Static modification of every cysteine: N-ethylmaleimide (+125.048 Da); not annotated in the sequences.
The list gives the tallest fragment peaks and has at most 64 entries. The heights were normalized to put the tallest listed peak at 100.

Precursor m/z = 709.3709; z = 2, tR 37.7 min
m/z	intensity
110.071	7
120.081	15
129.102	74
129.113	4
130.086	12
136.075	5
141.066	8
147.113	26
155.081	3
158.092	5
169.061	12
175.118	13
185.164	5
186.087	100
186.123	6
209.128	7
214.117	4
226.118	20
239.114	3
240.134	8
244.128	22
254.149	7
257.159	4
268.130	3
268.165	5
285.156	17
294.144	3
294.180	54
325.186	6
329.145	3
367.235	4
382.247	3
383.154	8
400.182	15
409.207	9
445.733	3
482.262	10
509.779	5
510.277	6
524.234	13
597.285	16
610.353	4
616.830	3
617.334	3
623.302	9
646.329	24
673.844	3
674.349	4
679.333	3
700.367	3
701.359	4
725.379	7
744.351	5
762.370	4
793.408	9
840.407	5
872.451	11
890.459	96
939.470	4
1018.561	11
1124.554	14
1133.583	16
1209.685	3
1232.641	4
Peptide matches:
1. ANVDKPGLVDDFK: high, 99%
Modified residues: none
Neutral mass: 1416.727 Da
Peak identities:
120.08,imm F
129.10,y_1-H2O
130.09,y_1-NH3
147.11,y_1
155.08,int(PG)
158.09,a_2
169.06,b_2-NH3
186.09,b_2
186.12,int(NV-CO)
214.12,int(NV)
244.13,int(DK)
257.16,a_3
268.13,b_3-NH3
268.17,int(PGL)
285.16,b_3
294.18,y_2
329.15,int(NVD)
367.24,int(PGLV)
383.15,b_4-NH3
400.18,b_4
409.21,y_3
445.73,y_8++
482.26,int(PGLVD)
509.78,y_9++
524.23,y_4
597.29,int(PGLVDD)
616.83,y_11++
617.33,y_11++ isotope
623.30,y_5
673.84,y_12++
674.35,y_12++ isotope
700.37,precursor-H2O++
793.41,y_7
872.45,y_8-H2O
890.46,y_8
1018.56,y_9
1124.55,b_11
1133.58,y_10
1232.64,y_11

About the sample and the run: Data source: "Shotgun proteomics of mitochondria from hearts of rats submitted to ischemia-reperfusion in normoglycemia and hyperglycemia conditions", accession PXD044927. Sample source (organism): Rattus norvegicus. Conditions of this sample: material: cardiac mitochondria; treatment: ex vivo ischemia-reperfusion; medium: hyperglycemic Krebs-Henseleit buffer. The digest was prepared with trypsin. Acquisition was done on Q Exactive HF.